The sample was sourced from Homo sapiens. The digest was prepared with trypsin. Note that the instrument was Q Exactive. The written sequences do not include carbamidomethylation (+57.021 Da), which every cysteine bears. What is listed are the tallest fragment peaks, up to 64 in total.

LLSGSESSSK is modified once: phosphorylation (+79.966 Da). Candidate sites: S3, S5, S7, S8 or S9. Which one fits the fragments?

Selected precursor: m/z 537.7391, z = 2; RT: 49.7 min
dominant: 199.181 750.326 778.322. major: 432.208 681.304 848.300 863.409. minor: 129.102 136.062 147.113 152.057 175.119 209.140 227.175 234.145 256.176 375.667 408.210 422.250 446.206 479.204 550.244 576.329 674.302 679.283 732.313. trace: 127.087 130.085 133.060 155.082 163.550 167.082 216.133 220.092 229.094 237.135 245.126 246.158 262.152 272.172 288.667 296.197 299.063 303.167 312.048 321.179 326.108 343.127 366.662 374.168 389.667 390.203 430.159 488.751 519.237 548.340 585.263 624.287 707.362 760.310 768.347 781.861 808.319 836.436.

When tested against y6 at 624.287 and y7 at 681.304, the placement at S3 holds and the placement at S5 does not. ion(s): y4 at 408.210, y6 at 624.287 and y7 at 681.304 | fits: S3 | does not fit: S7. ion(s): y3 at 321.179, y4 at 408.210 and y7 at 681.304 | fits: S3 | does not fit: S8. With the modification at S3, the peptide reads LLS(ph)GSESSSK.

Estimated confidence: 0.99
Fragment annotation: 129.102 -> y1-H2O, 130.085 -> y1-NH3, 147.113 -> y1, 199.181 -> a2, 216.133 -> y2-H2O, 227.175 -> b2, 234.145 -> y2, 296.197 -> b3-H3PO4, 303.167 -> y3-H2O, 321.179 -> y3, 375.667 -> y8-H3PO4++, 390.203 -> y4-H2O, 408.210 -> y4, 432.208 -> y9-H3PO4++, 488.751 -> p-H3PO4++, 519.237 -> y5-H2O, 624.287 -> y6, 681.304 -> y7, 750.326 -> y8-H3PO4, 848.300 -> y8, 863.409 -> y9-H3PO4